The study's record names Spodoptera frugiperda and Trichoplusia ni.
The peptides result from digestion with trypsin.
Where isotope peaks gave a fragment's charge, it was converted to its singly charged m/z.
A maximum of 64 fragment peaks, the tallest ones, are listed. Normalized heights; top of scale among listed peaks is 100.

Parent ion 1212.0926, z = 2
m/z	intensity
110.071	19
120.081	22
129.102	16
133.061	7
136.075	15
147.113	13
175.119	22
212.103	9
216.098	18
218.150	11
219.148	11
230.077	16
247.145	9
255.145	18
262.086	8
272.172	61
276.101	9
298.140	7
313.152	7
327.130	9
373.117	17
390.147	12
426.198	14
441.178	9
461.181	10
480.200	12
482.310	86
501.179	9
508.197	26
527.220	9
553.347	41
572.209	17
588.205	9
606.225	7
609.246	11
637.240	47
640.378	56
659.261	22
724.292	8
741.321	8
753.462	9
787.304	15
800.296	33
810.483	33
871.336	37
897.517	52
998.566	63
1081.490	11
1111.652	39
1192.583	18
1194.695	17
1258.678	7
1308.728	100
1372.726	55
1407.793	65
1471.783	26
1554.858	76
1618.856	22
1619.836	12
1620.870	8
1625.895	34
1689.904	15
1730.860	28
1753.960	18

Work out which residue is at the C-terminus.
That is arginine (R).

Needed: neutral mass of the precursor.
The neutral mass is 2422.171 Da, from (m/z − 1.00728) × 2.

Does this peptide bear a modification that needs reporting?
Yes, report oxidation on M6 and oxidation on M12.

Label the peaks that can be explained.
y13-64 1308.728, y4 482.310, y15-64 1554.858, y14-64 1407.793, y10 998.566, y2 272.172, y6 640.378, y13 1372.726, y9 897.517, y5 553.347, y11 1111.652, y16-64 1625.895, y8 810.483, y14 1471.783, Imm-F 120.081, y1 175.119, y15 1618.856, y2-17 255.145, y17-64 1753.960, b2 216.098, b8-18 787.304, y16 1689.904, internal GGM[+15.9949]Q 390.147, internal FV-28 219.148, internal FV 247.145, b6-18 588.205, y7 753.462, internal M[+15.9949]Q 276.101, b5-18 441.178, b3-18 327.130, internal NM[+15.9949] 262.086, b8-64 741.321, b6 606.225, y12 1258.678

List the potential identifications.
SQEGGM[+15.9949]QAFVNM[+15.9949]LTSGLSAPLPR
Assignment confidence: 99%

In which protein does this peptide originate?
RRP12-like protein (LOC118274901, A0A9R0EWI9, Spodoptera frugiperda), residues 952 to 974 (not unique: other genes encoding it, 1).

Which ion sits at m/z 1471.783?
m/z 1471.783 is y14: the last 14 residues (VNMLTSGLSAPLPR), charge 1+.